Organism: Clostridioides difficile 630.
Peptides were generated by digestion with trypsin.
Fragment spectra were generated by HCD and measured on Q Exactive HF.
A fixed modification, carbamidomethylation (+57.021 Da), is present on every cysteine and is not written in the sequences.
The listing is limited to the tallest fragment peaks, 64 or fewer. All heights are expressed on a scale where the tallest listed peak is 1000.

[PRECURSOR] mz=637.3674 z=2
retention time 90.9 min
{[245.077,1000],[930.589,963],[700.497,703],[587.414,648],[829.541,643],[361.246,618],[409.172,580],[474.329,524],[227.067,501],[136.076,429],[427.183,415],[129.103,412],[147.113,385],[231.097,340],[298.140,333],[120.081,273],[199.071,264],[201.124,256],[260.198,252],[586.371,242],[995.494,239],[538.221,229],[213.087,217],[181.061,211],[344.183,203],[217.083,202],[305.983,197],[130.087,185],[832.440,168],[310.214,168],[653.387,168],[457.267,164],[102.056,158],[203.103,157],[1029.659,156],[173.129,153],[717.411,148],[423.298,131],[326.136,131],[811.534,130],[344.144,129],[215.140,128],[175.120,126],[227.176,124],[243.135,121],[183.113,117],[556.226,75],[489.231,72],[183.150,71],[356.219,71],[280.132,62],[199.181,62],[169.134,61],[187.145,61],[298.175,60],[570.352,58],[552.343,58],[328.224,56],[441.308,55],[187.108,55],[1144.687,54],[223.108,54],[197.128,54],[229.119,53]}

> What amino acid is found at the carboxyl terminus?
Residue: lysine (K).

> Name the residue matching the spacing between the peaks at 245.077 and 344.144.
Delta = 99.067; match: valine (V) (residue mass 99.068).

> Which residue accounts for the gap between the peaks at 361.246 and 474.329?
For a gap of 113.083, the match is leucine or isoleucine (L/I), with residue mass 113.084.

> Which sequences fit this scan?
EDVTEIILTLK
Match probability: 99%
Not ruled out: none close

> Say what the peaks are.
102.056	a1
129.103	y1-H2O
130.087	y1-NH3
147.113	y1
173.129	internal-VT-CO
183.113	internal-VT-H2O
187.145	internal-LT-CO
197.128	internal-LT-H2O
199.181	internal-II-CO
201.124	internal-VT
203.103	internal-TE-CO
213.087	internal-TE-H2O
215.140	internal-LT
217.083	a2
227.067	b2-H2O
227.176	internal-II
231.097	internal-TE
243.135	internal-EI
245.077	b2
260.198	y2
310.214	internal-ILT-H2O
326.136	b3-H2O
328.224	internal-ILT
344.144	b3
344.183	internal-TEI
356.219	internal-EII
361.246	y3
427.183	b4-H2O
441.308	internal-IILT
457.267	internal-TEII
474.329	y4
556.226	b5-H2O
587.414	y5
700.497	y6
811.534	y7-H2O
829.541	y7
930.589	y8
1029.659	y9
1144.687	y10

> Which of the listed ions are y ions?
y1, y2, y3, y4, y5, y6, y7, y8, y9 and y10.

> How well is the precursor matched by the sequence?
The expected m/z is 637.3661, making the error +2.0 ppm.